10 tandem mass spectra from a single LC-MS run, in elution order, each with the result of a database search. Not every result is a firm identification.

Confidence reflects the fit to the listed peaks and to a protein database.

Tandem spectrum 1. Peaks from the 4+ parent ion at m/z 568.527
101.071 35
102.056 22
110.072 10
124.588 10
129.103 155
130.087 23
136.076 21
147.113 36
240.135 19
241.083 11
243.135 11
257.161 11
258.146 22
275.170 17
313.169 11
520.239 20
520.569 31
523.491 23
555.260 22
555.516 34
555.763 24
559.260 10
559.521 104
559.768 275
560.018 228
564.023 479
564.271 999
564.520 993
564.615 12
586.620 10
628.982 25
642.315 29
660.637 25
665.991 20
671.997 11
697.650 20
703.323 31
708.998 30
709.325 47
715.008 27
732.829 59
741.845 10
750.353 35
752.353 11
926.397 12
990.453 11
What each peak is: {"147.113": "y1 +K", "275.170": "y2 +Q", "642.315": "y10++", "750.353": "y12++ +SE", "628.982": "y15+++ +KKE", "671.997": "y16+++ +E", "715.008": "y17+++ +E", "708.998": "b17+++", "129.103": "y1-H2O", "130.087": "y1-NH3", "257.161": "y2-H2O", "258.146": "y2-NH3", "741.845": "y12-NH3++", "241.083": "b2-NH3", "313.169": "b5-H2O++", "926.397": "b15-NH3++", "990.453": "b16-NH3++", "101.071": "a1", "564.023": "precursor-H2O++++", "564.271": "precursor-NH3++++", "102.056": "imm. E", "136.076": "imm. Y", "564.520": "precursor-NH3++++ isotope"}
Interpretation: QEEKKESETSREDEYKQK
Probability correct: 90%

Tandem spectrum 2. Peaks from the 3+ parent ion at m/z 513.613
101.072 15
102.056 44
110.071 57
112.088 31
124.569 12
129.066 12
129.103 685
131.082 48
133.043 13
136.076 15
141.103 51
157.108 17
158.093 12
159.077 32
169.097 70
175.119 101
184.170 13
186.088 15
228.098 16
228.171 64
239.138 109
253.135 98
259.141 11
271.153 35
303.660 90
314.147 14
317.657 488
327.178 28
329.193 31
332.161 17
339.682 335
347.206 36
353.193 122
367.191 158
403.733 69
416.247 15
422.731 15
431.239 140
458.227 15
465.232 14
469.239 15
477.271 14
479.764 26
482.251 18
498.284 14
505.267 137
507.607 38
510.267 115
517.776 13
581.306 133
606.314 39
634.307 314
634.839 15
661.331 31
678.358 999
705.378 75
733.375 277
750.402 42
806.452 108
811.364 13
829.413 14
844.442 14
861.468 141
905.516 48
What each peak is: {"175.119": "y1 +R", "347.206": "y3 +AT", "510.267": "y4 +Y", "581.306": "y5 +A", "678.358": "y6 +P", "339.682": "y6++", "806.452": "y7 +K", "403.733": "y7++", "905.516": "y8 +V", "634.839": "y11++ +PHE", "271.153": "b2 +RN", "505.267": "b4 +PH", "253.135": "b4++", "634.307": "b5 +E", "317.657": "b5++", "733.375": "b6 +V", "367.191": "b6++", "861.468": "b7 +K", "431.239": "b7++", "479.764": "b8++ +P", "157.108": "y1-H2O", "158.093": "y1-NH3", "259.141": "y2-NH3", "329.193": "y3-H2O", "661.331": "y6-NH3", "844.442": "b7-NH3", "477.271": "a4", "606.314": "a5", "705.378": "a6", "507.607": "precursor-H2O+++", "141.103": "PA-CO internal", "169.097": "PA internal", "228.171": "VK internal", "332.161": "PAY internal", "102.056": "imm. E", "110.071": "imm. H", "112.088": "imm. R-NH3", "136.076": "imm. Y"}
Interpretation: RNPHEVKPAYATR
Probability correct: 99%

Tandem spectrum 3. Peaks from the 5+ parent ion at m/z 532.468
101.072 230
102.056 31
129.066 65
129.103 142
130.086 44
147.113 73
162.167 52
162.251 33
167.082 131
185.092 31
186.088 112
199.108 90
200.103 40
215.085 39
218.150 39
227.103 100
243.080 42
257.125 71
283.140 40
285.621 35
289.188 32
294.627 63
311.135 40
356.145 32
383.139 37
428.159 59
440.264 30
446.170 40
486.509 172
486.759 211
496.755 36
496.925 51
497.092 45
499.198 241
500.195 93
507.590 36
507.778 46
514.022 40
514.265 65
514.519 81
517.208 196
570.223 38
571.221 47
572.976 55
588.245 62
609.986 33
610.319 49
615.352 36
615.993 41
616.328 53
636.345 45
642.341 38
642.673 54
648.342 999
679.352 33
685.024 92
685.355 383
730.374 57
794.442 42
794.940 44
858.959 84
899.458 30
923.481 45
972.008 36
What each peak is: {"147.113": "y1 +K", "218.150": "y2 +A", "289.188": "y3 +A", "615.352": "y6 +TPQ", "730.374": "y7 +D", "507.778": "y10++ +GVK", "794.442": "y15++", "858.959": "y16++ +E", "572.976": "y16+++", "923.481": "y17++ +E", "615.993": "y17+++", "972.008": "y18++ +P", "648.342": "y18+++", "446.170": "b4", "517.208": "b5 +A", "588.245": "b6 +A", "129.103": "y1-H2O", "130.086": "y1-NH3", "243.080": "b2-H2O", "428.159": "b4-H2O", "499.198": "b5-H2O", "571.221": "b6-NH3", "102.056": "a1", "186.088": "AN internal", "199.108": "TP internal", "200.103": "AQ internal", "227.103": "PE internal", "257.125": "ANA internal", "356.145": "PEE internal", "101.072": "imm. Q", "616.328": "y17+++ isotope", "794.940": "y15++ isotope"}
Interpretation: EMANAAQPEESTKKEGVKDTPQAAK
Probability correct: 99%

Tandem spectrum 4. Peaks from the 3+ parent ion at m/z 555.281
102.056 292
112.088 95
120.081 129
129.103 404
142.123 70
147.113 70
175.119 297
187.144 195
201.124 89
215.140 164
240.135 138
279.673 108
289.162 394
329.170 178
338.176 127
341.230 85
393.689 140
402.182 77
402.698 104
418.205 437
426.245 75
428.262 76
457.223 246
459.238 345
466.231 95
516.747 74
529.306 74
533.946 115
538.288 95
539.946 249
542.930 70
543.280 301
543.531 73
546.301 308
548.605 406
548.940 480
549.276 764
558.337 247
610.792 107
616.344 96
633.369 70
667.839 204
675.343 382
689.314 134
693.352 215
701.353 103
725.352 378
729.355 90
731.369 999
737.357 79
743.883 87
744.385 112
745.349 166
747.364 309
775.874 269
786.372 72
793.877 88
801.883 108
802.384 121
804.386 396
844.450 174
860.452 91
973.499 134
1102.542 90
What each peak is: {"175.119": "y1 +R", "289.162": "y2 +N", "418.205": "y3 +E", "546.301": "y4 +K", "675.343": "y5 +E", "338.176": "y5++", "804.386": "y6 +E", "402.698": "y6++", "459.238": "y7++ +I", "516.747": "y8++ +D", "610.792": "y10++ +TS", "745.349": "b13++", "329.170": "y5-H2O++", "786.372": "y6-H2O", "393.689": "y6-H2O++", "549.276": "precursor-H2O+++", "102.056": "imm. E", "112.088": "imm. R-NH3"}
Interpretation: KLN[+0.9840]STSDIEEKENR
Probability correct: 80%
Alternative assignments: KLNSTSDIEEKENR via the M+1 peak [5%]
Either deamidation, or the instrument picked a heavier isotope.

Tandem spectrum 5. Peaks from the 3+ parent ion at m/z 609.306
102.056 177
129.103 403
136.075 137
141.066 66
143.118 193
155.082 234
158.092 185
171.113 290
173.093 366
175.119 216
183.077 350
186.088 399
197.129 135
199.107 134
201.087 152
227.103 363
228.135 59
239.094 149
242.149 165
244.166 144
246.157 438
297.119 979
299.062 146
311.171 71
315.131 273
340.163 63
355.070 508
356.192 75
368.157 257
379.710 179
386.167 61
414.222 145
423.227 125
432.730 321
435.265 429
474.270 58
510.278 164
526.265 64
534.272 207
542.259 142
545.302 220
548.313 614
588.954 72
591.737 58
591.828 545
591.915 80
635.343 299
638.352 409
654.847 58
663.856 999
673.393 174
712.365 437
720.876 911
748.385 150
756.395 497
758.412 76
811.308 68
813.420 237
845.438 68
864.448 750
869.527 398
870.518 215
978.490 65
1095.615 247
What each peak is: {"175.119": "y1 +R", "246.157": "y2 +A", "474.270": "y4 +VE", "545.302": "y5 +A", "673.393": "y6 +K", "869.527": "y8 +PV", "435.265": "y8++", "1095.615": "y10 +PE", "548.313": "y10++", "591.828": "y11++ +S", "635.343": "y12++ +S", "663.856": "y13++ +G", "720.876": "y14++ +N", "756.395": "y15++ +A", "813.420": "y16++ +N", "201.087": "b2 +EA", "315.131": "b3 +N", "386.167": "b4 +A", "158.092": "y1-NH3", "654.847": "y13-H2O++", "712.365": "y14-NH3++", "183.077": "b2-H2O", "297.119": "b3-H2O", "368.157": "b4-H2O", "102.056": "a1", "173.093": "a2", "143.118": "AV-CO internal", "171.113": "AV internal", "186.088": "AN internal", "197.129": "PV internal", "199.107": "PE-CO internal", "227.103": "PE internal", "423.227": "PEPV internal"}
Interpretation: EANANGSSPEPVKAVEAR
Probability correct: 99%

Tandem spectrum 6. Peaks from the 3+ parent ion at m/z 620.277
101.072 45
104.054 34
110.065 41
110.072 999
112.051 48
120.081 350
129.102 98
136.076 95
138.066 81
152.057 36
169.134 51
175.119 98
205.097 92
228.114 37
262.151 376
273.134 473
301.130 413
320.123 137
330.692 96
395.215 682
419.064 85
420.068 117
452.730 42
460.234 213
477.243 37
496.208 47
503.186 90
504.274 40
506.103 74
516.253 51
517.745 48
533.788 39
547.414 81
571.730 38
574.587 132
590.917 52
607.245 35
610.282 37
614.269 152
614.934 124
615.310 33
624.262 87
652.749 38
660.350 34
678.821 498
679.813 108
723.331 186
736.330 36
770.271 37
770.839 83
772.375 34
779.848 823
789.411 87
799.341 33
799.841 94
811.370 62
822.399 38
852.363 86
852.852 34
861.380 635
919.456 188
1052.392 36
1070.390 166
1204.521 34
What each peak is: {"175.119": "y1 +R", "262.151": "y2 +S", "504.274": "y4 +LE", "330.692": "y5++ +R", "789.411": "y6 +E", "395.215": "y6++", "452.730": "y7++ +D", "610.282": "y9++ +WE", "678.821": "y10++ +H", "736.330": "y11++ +D", "779.848": "y12++ +S", "861.380": "y13++ +Y", "574.587": "y13+++", "301.130": "b2 +HY", "503.186": "b4 +SD", "1070.390": "b8", "799.341": "b12++", "770.839": "y12-H2O++", "852.363": "y13-H2O++", "852.852": "y13-NH3++", "1052.392": "b8-H2O", "273.134": "a2", "614.269": "precursor-H2O+++", "110.072": "imm. H", "136.076": "imm. Y"}
Interpretation: HYSDHWEDERLESR
Probability correct: 99%

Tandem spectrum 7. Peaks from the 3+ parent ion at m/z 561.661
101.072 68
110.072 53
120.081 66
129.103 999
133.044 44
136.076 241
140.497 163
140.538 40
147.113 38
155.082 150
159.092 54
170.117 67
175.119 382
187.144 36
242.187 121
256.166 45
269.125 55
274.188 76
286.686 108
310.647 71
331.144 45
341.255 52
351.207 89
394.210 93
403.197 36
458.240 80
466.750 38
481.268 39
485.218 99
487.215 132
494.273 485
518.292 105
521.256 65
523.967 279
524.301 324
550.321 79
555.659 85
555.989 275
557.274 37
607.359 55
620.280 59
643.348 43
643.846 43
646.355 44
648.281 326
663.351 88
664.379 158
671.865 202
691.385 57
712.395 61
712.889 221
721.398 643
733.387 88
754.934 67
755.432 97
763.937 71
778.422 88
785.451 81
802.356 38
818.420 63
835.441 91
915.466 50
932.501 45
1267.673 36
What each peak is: {"175.119": "y1 +R", "286.686": "y4++ +LQR", "351.207": "y5++ +E", "550.321": "y8++ +LRE", "671.865": "y10++ +NE", "721.398": "y11++ +V", "481.268": "y11+++", "785.451": "y12++ +K", "523.967": "y12+++", "242.187": "b2 +LK", "341.255": "b3 +V", "754.934": "b12++", "663.351": "y10-NH3++", "712.395": "y11-H2O++", "712.889": "y11-NH3++", "555.659": "precursor-H2O+++", "555.989": "precursor-NH3+++", "101.072": "imm. Q", "524.301": "y12+++ isotope", "755.432": "b12++ isotope"}
Interpretation: LKVNELREELQRR
Probability correct: 99%

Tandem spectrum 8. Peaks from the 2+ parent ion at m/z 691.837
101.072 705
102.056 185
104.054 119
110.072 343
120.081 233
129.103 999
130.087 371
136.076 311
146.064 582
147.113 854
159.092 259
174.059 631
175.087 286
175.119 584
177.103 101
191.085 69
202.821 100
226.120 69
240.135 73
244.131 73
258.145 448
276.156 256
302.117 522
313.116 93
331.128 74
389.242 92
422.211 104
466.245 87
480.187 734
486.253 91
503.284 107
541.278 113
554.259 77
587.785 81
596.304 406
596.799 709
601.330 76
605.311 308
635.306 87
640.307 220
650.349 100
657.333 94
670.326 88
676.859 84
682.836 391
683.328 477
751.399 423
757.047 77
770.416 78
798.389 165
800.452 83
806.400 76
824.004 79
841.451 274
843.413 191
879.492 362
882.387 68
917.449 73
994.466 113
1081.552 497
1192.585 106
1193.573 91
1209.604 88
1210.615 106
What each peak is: {"147.113": "y1 +K", "276.156": "y2 +E", "389.242": "y3 +L", "503.284": "y4 +N", "650.349": "y5 +F", "751.399": "y6 +T", "879.492": "y7 +K", "554.259": "b9++", "129.103": "y1-H2O", "130.087": "y1-NH3", "258.145": "y2-H2O", "486.253": "y4-NH3", "596.304": "y10-NH3++", "682.836": "precursor-H2O++", "683.328": "precursor-NH3++", "101.072": "imm. Q", "102.056": "imm. E", "104.054": "imm. M", "120.081": "imm. F"}
Interpretation: [+43.0058]-MQSNKTFNLEK
Probability correct: 90%

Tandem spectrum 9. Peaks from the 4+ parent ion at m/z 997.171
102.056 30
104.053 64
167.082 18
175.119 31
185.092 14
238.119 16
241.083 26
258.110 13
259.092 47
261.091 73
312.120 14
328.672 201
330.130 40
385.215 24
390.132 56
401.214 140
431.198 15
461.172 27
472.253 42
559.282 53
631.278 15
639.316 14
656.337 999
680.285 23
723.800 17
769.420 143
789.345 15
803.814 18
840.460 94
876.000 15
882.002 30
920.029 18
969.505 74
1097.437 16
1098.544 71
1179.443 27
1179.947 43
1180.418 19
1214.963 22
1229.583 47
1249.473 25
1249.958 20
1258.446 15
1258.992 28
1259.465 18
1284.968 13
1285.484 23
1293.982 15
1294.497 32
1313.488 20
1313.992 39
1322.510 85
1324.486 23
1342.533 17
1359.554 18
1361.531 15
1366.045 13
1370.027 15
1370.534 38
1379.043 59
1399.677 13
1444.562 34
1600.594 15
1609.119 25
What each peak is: {"175.119": "y1 +R", "401.214": "y3 +PE", "472.253": "y4 +A", "559.282": "y5 +S", "656.337": "y6 +P", "328.672": "y6++", "769.420": "y7 +L", "385.215": "y7++", "840.460": "y8 +A", "969.505": "y9 +E", "1098.544": "y10 +E", "1229.583": "y11 +M", "1399.677": "y13 +GL", "258.110": "b2 +QE", "1359.554": "b12", "680.285": "b12++", "723.800": "b13++ +S", "803.814": "b14++ +C[+57.0215]", "1179.443": "b22++", "1214.963": "b23++ +A", "1293.982": "b25++ +SA", "1322.510": "b26++ +G", "1379.043": "b27++ +L", "1444.562": "b28++ +M", "1609.119": "b31++ +EEA", "639.316": "y6-NH3", "241.083": "b2-NH3", "1097.437": "b9-NH3", "1342.533": "b12-NH3", "1249.473": "b24-H2O++", "1249.958": "b24-NH3++", "1284.968": "b25-H2O++", "1285.484": "b25-NH3++", "1313.488": "b26-H2O++", "1313.992": "b26-NH3++", "1370.027": "b27-H2O++", "1370.534": "b27-NH3++", "1600.594": "b31-NH3++", "167.082": "PS-H2O internal", "185.092": "PS internal", "259.092": "EE internal", "261.091": "ME internal", "312.120": "EAE-H2O internal", "330.130": "EAE internal", "390.132": "MEE internal", "431.198": "GLME internal", "461.172": "MEEA internal", "102.056": "imm. E", "104.053": "imm. M", "1179.947": "b22++ isotope"}
Interpretation: QENQEAEREGGMSC[+57.0215]SC[+57.0215]SSGSGEASAGLMEEALPSAPER
Probability correct: 90%

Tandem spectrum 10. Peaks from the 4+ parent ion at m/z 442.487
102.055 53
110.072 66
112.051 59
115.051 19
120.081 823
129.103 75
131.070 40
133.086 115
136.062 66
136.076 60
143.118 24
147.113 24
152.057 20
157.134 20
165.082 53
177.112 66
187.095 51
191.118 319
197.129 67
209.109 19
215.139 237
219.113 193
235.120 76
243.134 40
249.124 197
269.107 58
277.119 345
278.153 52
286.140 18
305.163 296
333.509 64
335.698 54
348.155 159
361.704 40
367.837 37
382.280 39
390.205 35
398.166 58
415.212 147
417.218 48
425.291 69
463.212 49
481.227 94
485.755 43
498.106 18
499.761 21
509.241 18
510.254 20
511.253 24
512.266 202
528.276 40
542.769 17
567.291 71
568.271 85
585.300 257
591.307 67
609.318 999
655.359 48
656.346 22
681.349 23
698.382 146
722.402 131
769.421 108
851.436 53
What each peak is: {"147.113": "y1 +K", "278.153": "y2 +M", "415.212": "y3 +H", "512.266": "y4 +P", "609.318": "y5 +P", "305.163": "y5++", "722.402": "y6 +I", "361.704": "y6++", "851.436": "y7 +E", "499.761": "y8++ +F", "333.509": "y8+++", "528.276": "b5", "585.300": "b6 +G", "698.382": "b7 +L", "769.421": "b8 +A", "129.103": "y1-H2O", "417.218": "y7-H2O++", "398.166": "b4-NH3", "511.253": "b5-NH3", "567.291": "b6-H2O", "568.271": "b6-NH3", "191.118": "AF-CO internal", "215.139": "EI-CO internal", "219.113": "AF internal", "235.120": "PH internal", "243.134": "EI internal", "249.124": "FE-CO internal", "269.107": "HM internal", "277.119": "FE internal", "286.140": "DLG internal", "348.155": "AFE internal", "390.205": "FEI internal", "463.212": "PPHM internal", "102.055": "imm. E", "110.072": "imm. H", "120.081": "imm. F"}
Interpretation: NGKDLGLAFEIPPHMK
Probability correct: 99%

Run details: Sample source (organism): Homo sapiens. Sample conditions: strain: HEK293T; medium: DMEM with 10% fetal calf serum and 2 mM glutamine; method: Q Exactive, HCD, label-free. Proteolytic enzyme: trypsin. Dissociation method: HCD.